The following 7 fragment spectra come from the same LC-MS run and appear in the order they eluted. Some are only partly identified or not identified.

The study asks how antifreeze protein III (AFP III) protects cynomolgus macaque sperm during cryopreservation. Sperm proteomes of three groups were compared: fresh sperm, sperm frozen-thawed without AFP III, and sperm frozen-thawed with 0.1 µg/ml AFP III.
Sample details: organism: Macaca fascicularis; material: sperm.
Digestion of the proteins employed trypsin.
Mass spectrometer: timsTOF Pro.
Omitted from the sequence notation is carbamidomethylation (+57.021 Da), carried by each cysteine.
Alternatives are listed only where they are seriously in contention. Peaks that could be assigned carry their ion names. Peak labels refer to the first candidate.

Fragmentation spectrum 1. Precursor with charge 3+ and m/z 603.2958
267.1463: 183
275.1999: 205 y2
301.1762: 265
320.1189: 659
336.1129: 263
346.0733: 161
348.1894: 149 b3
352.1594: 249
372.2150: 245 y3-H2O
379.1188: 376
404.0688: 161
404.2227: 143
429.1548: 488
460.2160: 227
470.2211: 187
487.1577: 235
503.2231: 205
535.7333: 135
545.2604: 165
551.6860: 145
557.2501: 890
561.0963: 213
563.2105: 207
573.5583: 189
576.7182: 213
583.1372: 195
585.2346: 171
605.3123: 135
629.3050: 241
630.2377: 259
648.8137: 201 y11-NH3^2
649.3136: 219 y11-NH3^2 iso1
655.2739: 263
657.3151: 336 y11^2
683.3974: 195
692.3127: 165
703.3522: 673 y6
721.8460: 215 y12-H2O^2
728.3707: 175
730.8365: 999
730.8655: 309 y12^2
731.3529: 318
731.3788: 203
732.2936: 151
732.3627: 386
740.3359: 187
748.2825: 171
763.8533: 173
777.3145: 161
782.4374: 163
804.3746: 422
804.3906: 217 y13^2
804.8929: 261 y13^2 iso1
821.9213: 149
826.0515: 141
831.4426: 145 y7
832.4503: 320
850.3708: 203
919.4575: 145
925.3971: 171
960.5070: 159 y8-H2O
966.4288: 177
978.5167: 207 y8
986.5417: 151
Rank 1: SLFFGDYFKPESDKK, 90%

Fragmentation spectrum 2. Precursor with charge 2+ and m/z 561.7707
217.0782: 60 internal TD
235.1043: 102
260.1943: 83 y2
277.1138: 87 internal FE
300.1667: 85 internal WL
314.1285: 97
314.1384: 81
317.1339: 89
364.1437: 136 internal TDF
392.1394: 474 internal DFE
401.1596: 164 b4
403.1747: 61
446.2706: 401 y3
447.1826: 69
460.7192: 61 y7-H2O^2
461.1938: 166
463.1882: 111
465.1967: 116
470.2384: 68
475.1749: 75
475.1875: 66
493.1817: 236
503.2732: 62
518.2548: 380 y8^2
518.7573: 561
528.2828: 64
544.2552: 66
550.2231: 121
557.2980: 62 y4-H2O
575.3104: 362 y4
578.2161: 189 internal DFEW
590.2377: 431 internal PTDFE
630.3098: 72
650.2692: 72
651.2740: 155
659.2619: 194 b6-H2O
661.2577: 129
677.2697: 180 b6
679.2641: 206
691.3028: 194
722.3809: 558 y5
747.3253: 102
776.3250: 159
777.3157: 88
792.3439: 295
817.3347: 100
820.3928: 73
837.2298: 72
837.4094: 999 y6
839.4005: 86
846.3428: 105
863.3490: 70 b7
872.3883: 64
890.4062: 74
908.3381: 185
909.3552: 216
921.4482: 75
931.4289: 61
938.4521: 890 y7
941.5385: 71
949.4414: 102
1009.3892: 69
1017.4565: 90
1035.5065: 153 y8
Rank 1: SPTDFEWLK, 99%

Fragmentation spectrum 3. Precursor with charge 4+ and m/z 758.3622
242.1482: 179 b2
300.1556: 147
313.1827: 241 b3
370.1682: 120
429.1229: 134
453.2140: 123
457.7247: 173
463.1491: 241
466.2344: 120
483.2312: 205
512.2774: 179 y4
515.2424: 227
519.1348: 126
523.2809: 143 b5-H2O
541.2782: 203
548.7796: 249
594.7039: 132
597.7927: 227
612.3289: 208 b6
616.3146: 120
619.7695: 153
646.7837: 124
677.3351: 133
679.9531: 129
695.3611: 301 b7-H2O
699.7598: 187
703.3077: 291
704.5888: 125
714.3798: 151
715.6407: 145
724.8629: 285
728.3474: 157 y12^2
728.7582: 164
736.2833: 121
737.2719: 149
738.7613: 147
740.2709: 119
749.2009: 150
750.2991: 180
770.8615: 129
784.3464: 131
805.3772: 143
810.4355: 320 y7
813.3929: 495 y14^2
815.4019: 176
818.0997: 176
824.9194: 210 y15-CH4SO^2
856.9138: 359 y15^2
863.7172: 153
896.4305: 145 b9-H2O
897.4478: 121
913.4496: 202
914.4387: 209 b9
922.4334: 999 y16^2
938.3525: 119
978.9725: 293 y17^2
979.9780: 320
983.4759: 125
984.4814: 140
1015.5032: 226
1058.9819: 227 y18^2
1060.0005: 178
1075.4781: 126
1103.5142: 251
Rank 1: IQAIDATNSCIMSIGFDHM(ox)VGLQHVEK, 90%

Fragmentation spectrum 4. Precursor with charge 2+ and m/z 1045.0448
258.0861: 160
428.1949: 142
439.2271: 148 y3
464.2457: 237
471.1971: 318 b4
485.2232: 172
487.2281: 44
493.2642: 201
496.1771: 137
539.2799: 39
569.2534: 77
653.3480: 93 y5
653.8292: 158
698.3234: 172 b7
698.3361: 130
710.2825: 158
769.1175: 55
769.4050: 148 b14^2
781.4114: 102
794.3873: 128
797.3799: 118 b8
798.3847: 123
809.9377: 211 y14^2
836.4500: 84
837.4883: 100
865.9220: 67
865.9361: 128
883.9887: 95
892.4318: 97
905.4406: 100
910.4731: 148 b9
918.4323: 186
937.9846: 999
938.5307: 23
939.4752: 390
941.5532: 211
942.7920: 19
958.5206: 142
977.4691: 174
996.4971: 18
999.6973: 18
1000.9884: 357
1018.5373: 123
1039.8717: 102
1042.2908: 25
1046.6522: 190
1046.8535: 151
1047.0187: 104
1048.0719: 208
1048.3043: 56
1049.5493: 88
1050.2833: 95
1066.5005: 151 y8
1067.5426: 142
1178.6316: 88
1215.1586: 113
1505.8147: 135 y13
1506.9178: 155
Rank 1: VNPCIGGVILFHETLYEK, 70% / VNPCIGGVILFHETLYQK at M+1, 20%

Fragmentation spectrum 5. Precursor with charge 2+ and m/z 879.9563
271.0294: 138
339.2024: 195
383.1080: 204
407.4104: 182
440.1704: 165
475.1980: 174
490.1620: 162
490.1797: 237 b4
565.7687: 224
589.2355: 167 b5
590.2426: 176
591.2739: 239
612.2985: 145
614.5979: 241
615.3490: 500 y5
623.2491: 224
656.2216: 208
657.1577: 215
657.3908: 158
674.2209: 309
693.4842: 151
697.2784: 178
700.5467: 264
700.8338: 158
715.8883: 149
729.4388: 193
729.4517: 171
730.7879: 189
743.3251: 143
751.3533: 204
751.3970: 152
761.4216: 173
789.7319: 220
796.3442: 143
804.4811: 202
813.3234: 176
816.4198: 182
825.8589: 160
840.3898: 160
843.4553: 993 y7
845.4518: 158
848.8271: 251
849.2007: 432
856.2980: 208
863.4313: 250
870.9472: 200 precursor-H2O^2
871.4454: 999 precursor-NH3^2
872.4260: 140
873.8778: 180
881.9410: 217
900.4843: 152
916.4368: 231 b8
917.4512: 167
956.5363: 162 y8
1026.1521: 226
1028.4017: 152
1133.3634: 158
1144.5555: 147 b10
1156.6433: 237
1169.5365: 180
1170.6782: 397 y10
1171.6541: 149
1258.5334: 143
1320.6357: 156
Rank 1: QSNCVTLLDLNQVVR, 90%

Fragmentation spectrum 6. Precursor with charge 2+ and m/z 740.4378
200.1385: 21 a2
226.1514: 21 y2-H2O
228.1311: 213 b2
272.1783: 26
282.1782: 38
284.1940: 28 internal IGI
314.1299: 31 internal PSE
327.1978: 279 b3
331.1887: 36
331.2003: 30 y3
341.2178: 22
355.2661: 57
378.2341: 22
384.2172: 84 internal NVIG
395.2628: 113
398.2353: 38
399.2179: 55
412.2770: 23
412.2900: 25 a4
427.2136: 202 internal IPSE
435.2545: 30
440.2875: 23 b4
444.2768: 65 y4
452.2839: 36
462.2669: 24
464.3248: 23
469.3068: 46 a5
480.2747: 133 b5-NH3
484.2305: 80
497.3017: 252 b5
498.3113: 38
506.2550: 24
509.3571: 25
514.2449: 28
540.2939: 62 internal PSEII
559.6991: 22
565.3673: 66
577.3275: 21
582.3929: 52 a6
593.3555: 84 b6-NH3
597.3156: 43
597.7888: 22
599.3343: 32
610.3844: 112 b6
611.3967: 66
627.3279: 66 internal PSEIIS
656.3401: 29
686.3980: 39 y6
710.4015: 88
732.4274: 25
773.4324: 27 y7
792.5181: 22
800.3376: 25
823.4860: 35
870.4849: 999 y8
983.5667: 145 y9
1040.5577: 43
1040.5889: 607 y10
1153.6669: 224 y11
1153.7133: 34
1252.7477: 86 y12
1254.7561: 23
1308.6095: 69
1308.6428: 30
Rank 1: LNVIGIPSEIISPK, 99%

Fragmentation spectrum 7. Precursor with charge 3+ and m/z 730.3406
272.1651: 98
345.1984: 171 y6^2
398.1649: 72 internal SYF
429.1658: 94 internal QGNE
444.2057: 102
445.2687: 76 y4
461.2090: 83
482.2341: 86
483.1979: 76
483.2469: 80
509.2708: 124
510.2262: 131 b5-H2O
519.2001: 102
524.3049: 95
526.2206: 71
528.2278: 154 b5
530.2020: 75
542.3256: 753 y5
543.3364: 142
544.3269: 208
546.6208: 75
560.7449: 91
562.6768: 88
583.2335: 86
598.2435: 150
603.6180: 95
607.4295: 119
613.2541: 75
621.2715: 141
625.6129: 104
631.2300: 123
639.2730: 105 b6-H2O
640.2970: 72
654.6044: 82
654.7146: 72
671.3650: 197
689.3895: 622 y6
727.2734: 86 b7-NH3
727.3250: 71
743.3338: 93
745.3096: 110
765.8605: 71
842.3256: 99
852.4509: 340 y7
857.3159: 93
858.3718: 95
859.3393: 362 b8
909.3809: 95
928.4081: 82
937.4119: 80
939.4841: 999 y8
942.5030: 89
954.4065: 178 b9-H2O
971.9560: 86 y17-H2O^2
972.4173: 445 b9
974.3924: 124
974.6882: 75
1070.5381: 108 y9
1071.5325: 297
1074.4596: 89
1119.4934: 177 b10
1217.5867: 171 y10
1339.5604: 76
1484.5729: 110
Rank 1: EVQGNESDLFMSYFPQGLK, 90%